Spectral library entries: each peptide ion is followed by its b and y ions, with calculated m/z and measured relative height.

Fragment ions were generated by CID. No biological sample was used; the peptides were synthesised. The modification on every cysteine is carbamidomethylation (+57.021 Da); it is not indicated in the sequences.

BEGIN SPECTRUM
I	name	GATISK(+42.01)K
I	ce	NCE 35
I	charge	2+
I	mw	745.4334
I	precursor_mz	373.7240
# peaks
129.066 / 28 b(2)
147.113 / 27 y(1)
230.114 / 20 b(3)
259.171 / 3 y(4)^2+
300.671 / 41 b(6)^2+
309.695 / 100 y(5)^2+
317.218 / 18 y(2)
343.198 / 38 b(4)
345.213 / 41 y(6)^2+
404.250 / 74 y(3)
430.230 / 11 b(5)
517.334 / 43 y(4)
600.335 / 12 b(6)
618.382 / 36 y(5)
END SPECTRUM

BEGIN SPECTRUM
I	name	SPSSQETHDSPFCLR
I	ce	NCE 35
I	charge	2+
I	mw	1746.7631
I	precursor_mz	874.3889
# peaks
288.203 / 2 y(2)
359.156 / 1 b(4)
448.234 / 7 y(3)
487.215 / 4 b(5)
516.240 / 3 y(8)^2+
528.715 / 2 b(10)^2+
566.764 / 3 y(9)^2+
595.302 / 4 y(4)
616.257 / 4 b(6)
631.285 / 3 y(10)^2+
692.355 / 42 y(5)
695.314 / 2 y(11)^2+
717.305 / 4 b(7)
730.791 / 3 b(13)^2+
738.830 / 32 y(12)^2+
779.387 / 100 y(6)
782.346 / 49 y(13)^2+
787.333 / 2 b(14)^2+
830.873 / 21 y(14)^2+
854.364 / 16 b(8)
894.414 / 33 y(7)
969.391 / 49 b(9)
1031.473 / 34 y(8)
1056.423 / 23 b(10)
1132.520 / 38 y(9)
1261.563 / 19 y(10)
1300.544 / 5 b(12)
1389.622 / 6 y(11)
1460.575 / 2 b(13)
1476.654 / 7 y(12)
1563.686 / 3 y(13)
1573.659 / 9 b(14)
END SPECTRUM

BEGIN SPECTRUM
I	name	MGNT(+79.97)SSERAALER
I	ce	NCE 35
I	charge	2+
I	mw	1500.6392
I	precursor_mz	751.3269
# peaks
304.162 / 2 y(2)
358.214 / 4 y(6)^2+
417.246 / 3 y(3)
466.251 / 7 y(8)^2+
484.126 / 2 b(4)
488.283 / 9 y(4)
509.767 / 100 y(9)^2+
559.320 / 14 y(5)
571.158 / 1 b(5)
599.750 / 8 b(11)^2+
600.274 / 4 y(10)^2+
657.296 / 7 y(11)^2+
658.190 / 2 b(6)
664.271 / 2 b(12)^2+
685.807 / 13 y(12)^2+
715.421 / 15 y(6)
844.464 / 5 y(7)
931.496 / 6 y(8)
943.334 / 3 b(8)
1014.371 / 4 b(9)
1018.528 / 12 y(9)
1085.408 / 4 b(10)
1198.492 / 2 b(11)
1199.542 / 1 y(10)
1327.535 / 8 b(12)
END SPECTRUM

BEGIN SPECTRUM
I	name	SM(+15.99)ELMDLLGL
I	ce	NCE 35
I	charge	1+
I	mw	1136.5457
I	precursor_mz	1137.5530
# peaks
364.117 / 1 b(3)
477.201 / 4 b(4)
608.242 / 4 b(5)
661.359 / 2 y(6)
723.269 / 10 b(6)
774.443 / 2 y(7)
836.353 / 33 b(7)
903.486 / 4 y(8)
949.437 / 100 b(8)
1006.458 / 51 b(9)
END SPECTRUM

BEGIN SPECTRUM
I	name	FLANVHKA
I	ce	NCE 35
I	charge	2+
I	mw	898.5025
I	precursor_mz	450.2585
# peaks
218.150 / 11 y(2)
261.160 / 32 b(2)
320.182 / 9 y(6)^2+
332.197 / 6 b(3)
341.687 / 4 b(6)^2+
355.209 / 10 y(3)
376.724 / 15 y(7)^2+
405.735 / 12 b(7)^2+
454.277 / 1 y(4)
545.308 / 5 b(5)
568.320 / 16 y(5)
639.357 / 100 y(6)
682.367 / 13 b(6)
752.441 / 5 y(7)
END SPECTRUM

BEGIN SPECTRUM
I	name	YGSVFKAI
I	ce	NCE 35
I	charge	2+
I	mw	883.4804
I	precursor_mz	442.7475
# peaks
132.102 / 15 y(1)
203.139 / 14 y(2)
221.092 / 63 b(2)
308.124 / 31 b(3)
331.234 / 17 y(3)
332.705 / 8 y(6)^2+
341.682 / 4 b(6)^2+
361.216 / 11 y(7)^2+
377.200 / 30 b(7)^2+
407.193 / 24 b(4)
478.302 / 100 y(4)
554.261 / 10 b(5)
577.371 / 40 y(5)
664.403 / 85 y(6)
682.356 / 21 b(6)
721.424 / 31 y(7)
753.393 / 73 b(7)
END SPECTRUM

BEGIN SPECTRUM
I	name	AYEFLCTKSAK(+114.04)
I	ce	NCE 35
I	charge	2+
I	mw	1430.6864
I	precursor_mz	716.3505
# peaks
235.108 / 12 b(2)
261.156 / 33 y(1)
332.193 / 11 y(2)
364.150 / 15 b(3)
404.703 / 2 y(6)^2+
419.225 / 19 y(3)
461.245 / 6 y(7)^2+
511.219 / 16 b(4)
534.779 / 7 y(8)^2+
547.320 / 24 y(4)
550.758 / 1 b(9)^2+
599.300 / 22 y(9)^2+
624.303 / 26 b(5)
648.367 / 42 y(5)
680.832 / 7 y(10)^2+
784.333 / 13 b(6)
808.398 / 100 y(6)
885.381 / 9 b(7)
921.482 / 47 y(7)
1013.476 / 10 b(8)
1068.551 / 36 y(8)
1100.508 / 13 b(9)
1171.545 / 37 b(10)
1197.593 / 8 y(9)
END SPECTRUM

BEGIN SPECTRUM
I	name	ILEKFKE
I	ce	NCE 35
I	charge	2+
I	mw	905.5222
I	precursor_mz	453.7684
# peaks
148.060 / 7 y(1)
227.175 / 28 b(2)
242.660 / 4 b(4)^2+
276.155 / 5 y(2)
340.684 / 4 y(5)^2+
356.218 / 4 b(3)
380.242 / 6 b(6)^2+
397.226 / 23 y(6)^2+
423.224 / 11 y(3)
484.313 / 4 b(4)
551.319 / 17 y(4)
631.381 / 8 b(5)
680.361 / 100 y(5)
759.476 / 18 b(6)
793.445 / 23 y(6)
END SPECTRUM

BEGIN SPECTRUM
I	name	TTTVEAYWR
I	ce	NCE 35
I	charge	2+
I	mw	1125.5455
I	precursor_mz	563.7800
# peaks
175.119 / 11 y(1)
203.103 / 14 b(2)
304.150 / 4 b(3)
361.198 / 24 y(2)
362.674 / 6 y(5)^2+
403.219 / 12 b(4)
412.208 / 2 y(6)^2+
462.732 / 26 y(7)^2+
513.256 / 10 y(8)^2+
524.262 / 46 y(3)
532.261 / 82 b(5)
595.299 / 41 y(4)
603.298 / 8 b(6)
724.341 / 97 y(5)
766.362 / 7 b(7)
823.410 / 39 y(6)
924.457 / 100 y(7)
952.441 / 7 b(8)
END SPECTRUM

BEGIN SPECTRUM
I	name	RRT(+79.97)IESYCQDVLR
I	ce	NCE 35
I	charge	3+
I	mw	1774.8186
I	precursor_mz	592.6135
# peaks
175.119 / 27 y(1)
194.139 / 5 y(3)^2+
247.615 / 56 b(3)^2+
251.653 / 4 y(4)^2+
288.203 / 43 y(2)
304.157 / 8 b(4)^2+
313.210 / 6 b(2)
315.682 / 7 y(5)^2+
368.679 / 100 b(5)^2+
387.271 / 86 y(3)
412.195 / 43 b(6)^2+
477.229 / 21 y(7)^2+
493.726 / 25 b(7)^2+
494.224 / 37 b(3)
502.298 / 69 y(4)
520.745 / 24 y(8)^2+
573.742 / 42 b(8)^2+
607.308 / 6 b(4)
630.357 / 77 y(5)
637.771 / 29 b(9)^2+
641.808 / 58 y(10)^2+
695.284 / 88 b(10)^2+
732.315 / 3 y(11)^2+
736.350 / 17 b(5)
744.819 / 29 b(11)^2+
790.388 / 89 y(6)
801.361 / 23 b(12)^2+
810.366 / 12 y(12)^2+
823.382 / 5 b(6)
953.451 / 36 y(7)
986.445 / 6 b(7)
1040.483 / 75 y(8)
1169.526 / 13 y(9)
1274.535 / 1 b(9)
1282.610 / 28 y(10)
1463.624 / 5 y(11)
END SPECTRUM

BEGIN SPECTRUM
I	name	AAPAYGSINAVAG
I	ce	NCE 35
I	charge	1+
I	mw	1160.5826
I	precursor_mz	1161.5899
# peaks
618.288 / 1 b(7)
688.362 / 2 y(8)
731.372 / 6 b(8)
845.415 / 6 b(9)
851.426 / 6 y(9)
916.452 / 27 b(10)
1015.521 / 100 b(11)
1019.516 / 43 y(11)
1086.558 / 60 b(12)
END SPECTRUM

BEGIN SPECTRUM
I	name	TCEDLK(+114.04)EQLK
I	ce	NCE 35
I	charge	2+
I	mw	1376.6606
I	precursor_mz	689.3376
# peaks
260.197 / 9 y(2)
262.086 / 30 b(2)
388.255 / 17 y(3)
391.128 / 14 b(3)
495.713 / 1 b(7)^2+
506.155 / 23 b(4)
517.298 / 69 y(4)
558.798 / 2 y(8)^2+
559.743 / 2 b(8)^2+
616.285 / 7 b(9)^2+
619.239 / 18 b(5)
638.814 / 24 y(9)^2+
759.436 / 77 y(5)
861.377 / 36 b(6)
872.520 / 37 y(6)
987.547 / 64 y(7)
990.420 / 16 b(7)
1116.589 / 100 y(8)
1118.478 / 17 b(8)
1231.562 / 36 b(9)
END SPECTRUM

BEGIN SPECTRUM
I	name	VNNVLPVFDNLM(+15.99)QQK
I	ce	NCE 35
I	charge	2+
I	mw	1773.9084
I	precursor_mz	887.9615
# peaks
328.162 / 6 b(3)
427.230 / 6 b(4)
446.713 / 5 y(7)^2+
540.314 / 18 b(5)
550.265 / 2 y(4)
618.308 / 4 y(10)^2+
674.850 / 5 y(11)^2+
736.435 / 3 b(7)
777.392 / 4 y(6)
781.406 / 4 y(13)^2+
892.419 / 2 y(7)
998.531 / 2 b(9)
1039.488 / 11 y(8)
1138.556 / 2 y(9)
1225.658 / 1 b(11)
1235.609 / 100 y(10)
1348.693 / 21 y(11)
1372.693 / 1 b(12)
1447.761 / 1 y(12)
1628.810 / 1 b(14)
END SPECTRUM